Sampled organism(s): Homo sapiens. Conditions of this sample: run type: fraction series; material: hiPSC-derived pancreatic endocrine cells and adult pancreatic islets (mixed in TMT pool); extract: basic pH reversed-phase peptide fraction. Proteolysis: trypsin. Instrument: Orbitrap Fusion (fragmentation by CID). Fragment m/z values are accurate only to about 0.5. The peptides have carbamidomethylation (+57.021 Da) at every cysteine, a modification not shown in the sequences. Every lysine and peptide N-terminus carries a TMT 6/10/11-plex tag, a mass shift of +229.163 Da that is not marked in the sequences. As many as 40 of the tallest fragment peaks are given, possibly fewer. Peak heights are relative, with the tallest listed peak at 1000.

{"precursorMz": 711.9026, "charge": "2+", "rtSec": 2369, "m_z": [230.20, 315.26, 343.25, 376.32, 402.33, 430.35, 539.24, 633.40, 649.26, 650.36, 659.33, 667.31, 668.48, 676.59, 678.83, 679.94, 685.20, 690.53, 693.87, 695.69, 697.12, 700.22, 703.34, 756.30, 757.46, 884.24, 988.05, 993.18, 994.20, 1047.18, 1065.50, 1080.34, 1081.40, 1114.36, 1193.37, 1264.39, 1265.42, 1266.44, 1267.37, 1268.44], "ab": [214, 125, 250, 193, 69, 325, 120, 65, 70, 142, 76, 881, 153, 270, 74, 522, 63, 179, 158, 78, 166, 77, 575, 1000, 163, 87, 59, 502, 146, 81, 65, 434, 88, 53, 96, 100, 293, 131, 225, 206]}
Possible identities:
  LSPNDQYK	secure
Calculated mass: 1421.7920 Da
Error: -1.0 ppm
Bond coverage: 5 of 7
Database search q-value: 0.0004
Taxon: Homo sapiens
Order not shown by the fragments: P3-D5
Fragment ions: a1 (315.26), b1 (343.25), y1 (376.32), a2 (402.33), b2 (430.35), y2 (539.24), y3-H2O (649.26), y3-NH3 (650.36), y3 (667.31), y3 isotope (668.48), b5 (756.30), b5 isotope (757.46), b6 (884.24), y6 (993.18), y6 isotope (994.20), y7 (1080.34), y7 isotope (1081.40)